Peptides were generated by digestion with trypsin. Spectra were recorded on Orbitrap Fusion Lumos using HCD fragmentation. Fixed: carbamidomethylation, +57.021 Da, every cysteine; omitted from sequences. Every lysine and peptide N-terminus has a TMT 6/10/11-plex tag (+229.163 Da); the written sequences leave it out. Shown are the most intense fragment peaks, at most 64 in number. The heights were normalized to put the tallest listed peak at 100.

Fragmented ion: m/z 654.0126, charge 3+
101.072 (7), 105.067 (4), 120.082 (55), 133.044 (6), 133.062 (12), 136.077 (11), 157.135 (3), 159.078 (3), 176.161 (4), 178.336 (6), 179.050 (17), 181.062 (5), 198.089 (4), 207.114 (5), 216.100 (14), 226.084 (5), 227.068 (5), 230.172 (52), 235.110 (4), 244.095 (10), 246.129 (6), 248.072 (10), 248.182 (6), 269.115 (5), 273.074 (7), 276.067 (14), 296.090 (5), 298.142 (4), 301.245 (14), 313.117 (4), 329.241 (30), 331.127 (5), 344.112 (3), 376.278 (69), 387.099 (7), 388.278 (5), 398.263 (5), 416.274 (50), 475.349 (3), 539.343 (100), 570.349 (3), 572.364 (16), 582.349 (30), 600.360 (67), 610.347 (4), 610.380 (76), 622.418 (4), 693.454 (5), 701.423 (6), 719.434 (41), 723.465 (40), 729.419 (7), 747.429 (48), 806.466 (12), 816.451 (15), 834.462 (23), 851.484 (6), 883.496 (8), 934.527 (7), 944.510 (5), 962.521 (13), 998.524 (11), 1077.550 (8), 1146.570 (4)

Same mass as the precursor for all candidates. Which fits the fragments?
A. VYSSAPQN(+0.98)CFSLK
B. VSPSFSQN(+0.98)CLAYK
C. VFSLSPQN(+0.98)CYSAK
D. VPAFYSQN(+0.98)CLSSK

B

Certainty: confident, 99%
Fragment assignments:
y2 539.343
y3 610.380
y1 376.278
b4 600.360
F immonium 120.082
tag ion 230.172
b2 416.274
b5 747.429
a5 719.434
y4 723.465
b4-H2O 582.349
b1 329.241
b6 834.462
a4 572.364
b6-H2O 816.451
a1 301.245
N(+0.98)C internal 276.067
SQ internal 216.100
b7 962.521
a6 806.466
y6 998.524
Y immonium 136.077
N(+0.98)C-CO internal 248.072
QN(+0.98) internal 244.095
b8 1077.550
y5 883.496
a7 934.527
Q immonium 101.072
b5-H2O 729.419
C(cam) immonium 133.044
SQN(+0.98) internal 331.127
b7-H2O 944.510
SF-CO internal 207.114
a2 388.278
b2-H2O 398.263
SQ-H2O internal 198.089
SF internal 235.110
SQN(+0.98)-H2O internal 313.117